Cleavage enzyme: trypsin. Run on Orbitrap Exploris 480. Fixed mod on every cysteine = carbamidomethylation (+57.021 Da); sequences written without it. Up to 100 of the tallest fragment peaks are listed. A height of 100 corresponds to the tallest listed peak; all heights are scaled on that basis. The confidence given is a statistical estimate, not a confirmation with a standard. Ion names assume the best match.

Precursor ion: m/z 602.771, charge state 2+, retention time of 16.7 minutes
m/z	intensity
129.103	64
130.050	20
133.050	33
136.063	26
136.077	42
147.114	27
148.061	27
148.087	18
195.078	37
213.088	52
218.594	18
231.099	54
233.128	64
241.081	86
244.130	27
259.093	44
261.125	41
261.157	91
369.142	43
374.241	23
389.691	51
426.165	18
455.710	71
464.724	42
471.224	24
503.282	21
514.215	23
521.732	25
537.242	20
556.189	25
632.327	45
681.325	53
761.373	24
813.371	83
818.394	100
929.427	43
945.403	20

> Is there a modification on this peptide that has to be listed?
No modifications to list.

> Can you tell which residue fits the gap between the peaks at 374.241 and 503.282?
Observed 129.041, residue mass 129.043, matched to glutamate (E).

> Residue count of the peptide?
The peptide is 10 residues long.

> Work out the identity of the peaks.
147.114 y1 +K
261.157 y2 +N
374.241 y3 +I
503.282 y4 +E
632.327 y5 +E
761.373 y6 +E
818.394 y7 +G
259.093 b2 +EE
129.103 y1-H2O
244.130 y2-NH3
929.427 y8-NH3
464.724 y8-H2O²⁺
241.081 b2-H2O
369.142 b3-H2O
426.165 b4-H2O
556.189 b5-NH3
231.099 a2

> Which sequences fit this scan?
EEQGEEEINK
Estimated confidence: 99%

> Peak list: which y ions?
y1, y2, y3, y4, y5, y6 and y7.

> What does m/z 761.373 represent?
You are looking at y6 at m/z 761.373, which corresponds to the last 6 residues (EEEINK), charge 1+.